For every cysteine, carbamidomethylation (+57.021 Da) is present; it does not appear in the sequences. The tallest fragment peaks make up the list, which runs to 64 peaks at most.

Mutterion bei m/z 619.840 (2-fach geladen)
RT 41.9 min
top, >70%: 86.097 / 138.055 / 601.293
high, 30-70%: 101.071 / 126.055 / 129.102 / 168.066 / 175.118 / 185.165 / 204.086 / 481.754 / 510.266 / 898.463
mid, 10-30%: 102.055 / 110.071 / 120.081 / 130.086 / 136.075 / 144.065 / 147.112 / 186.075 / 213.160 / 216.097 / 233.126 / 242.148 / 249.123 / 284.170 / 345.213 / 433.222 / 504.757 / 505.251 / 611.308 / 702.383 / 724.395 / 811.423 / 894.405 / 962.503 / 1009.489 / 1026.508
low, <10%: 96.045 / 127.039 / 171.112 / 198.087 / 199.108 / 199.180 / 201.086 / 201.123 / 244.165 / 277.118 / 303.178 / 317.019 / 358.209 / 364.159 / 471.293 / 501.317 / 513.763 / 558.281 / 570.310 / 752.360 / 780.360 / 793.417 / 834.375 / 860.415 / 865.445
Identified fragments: 147.112 = y1; 284.170 = y2; 510.266 = y4; 611.308 = y5; 724.395 = y6; 811.423 = y7; 898.463 = y8; 1026.508 = y9; 513.763 = y9++; 570.310 = y10++; 213.160 = b2; 129.102 = y1-H2O; 130.086 = y1-NH3; 793.417 = y7-H2O; 1009.489 = y9-NH3; 504.757 = y9-H2O++; 505.251 = y9-NH3++; 185.165 = a2; 364.159 = PEH internal; 86.097 = immonium L/I; 101.071 = immonium Q; 102.055 = immonium E; 110.071 = immonium H
First choice: VLQSSLTPEHK (99%)
Modifications: none
Molecular formula: C54H91N15O18
Monoisotopic mass: 1237.6667 Da
Share of listed intensity explained: 44%
Cleavages seen: 9 of 10
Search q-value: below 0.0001
From protein: DNA-binding protein Rfx5 (Rfx5, Q9JL61)
Organism: Mus musculus
Precursor neutral mass: 1237.665 Da
Stretches of unproven order: P8-E9

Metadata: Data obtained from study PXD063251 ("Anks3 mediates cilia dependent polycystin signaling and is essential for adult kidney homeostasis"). The biological material was derived from Mus musculus. Recorded for this sample: strain: Pkd1 flox/flox; Pax8rtTA; TetOCre; material: primary kidney cell culture; extract: anti-Anks3 immunoprecipitate, 75 kDa gel band. Proteins were cut into peptides with trypsin. Source instrument: Q Exactive Plus.